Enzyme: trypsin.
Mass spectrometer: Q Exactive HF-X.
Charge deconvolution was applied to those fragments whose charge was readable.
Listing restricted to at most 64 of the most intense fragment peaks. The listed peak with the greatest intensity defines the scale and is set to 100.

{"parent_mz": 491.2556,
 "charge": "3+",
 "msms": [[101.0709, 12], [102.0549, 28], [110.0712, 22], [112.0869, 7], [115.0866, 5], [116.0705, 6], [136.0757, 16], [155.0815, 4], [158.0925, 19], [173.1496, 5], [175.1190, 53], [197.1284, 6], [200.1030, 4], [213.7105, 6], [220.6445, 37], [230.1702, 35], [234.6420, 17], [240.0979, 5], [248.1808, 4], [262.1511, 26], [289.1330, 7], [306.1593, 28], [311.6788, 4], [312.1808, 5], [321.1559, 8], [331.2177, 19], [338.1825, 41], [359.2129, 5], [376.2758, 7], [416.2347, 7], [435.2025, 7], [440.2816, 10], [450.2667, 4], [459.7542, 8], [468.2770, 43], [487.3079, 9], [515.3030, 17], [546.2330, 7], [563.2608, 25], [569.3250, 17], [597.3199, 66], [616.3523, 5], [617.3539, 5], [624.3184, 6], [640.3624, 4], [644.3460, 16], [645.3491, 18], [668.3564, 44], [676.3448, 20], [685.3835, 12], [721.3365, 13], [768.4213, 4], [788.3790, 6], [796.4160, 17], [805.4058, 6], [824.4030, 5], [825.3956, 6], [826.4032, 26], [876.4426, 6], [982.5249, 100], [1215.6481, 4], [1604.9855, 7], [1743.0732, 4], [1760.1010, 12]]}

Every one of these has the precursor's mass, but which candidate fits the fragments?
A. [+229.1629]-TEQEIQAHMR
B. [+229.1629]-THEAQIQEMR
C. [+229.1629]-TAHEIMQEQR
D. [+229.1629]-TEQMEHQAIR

The answer is B, [+229.1629]-THEAQIQEMR.

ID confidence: 0.99
Fragment matches: imm Q = 101.0709, imm E = 102.0549, imm H = 110.0712, imm R-NH3 = 112.0869, y1-NH3 = 158.0925, y1 = 175.1190, internal AQ = 200.1030, tag ion = 230.1702, b2²⁺ = 234.6420, y2-NH3 = 289.1330, y2 = 306.1593, b1 = 331.2177, y3 = 435.2025, a2 = 440.2816, b2-H2O = 450.2667, b2 = 468.2770, y4-NH3 = 546.2330, y4 = 563.2608, a3 = 569.3250, b3 = 597.3199, a4 = 640.3624, b4 = 668.3564, y5 = 676.3448, a5 = 768.4213, b5 = 796.4160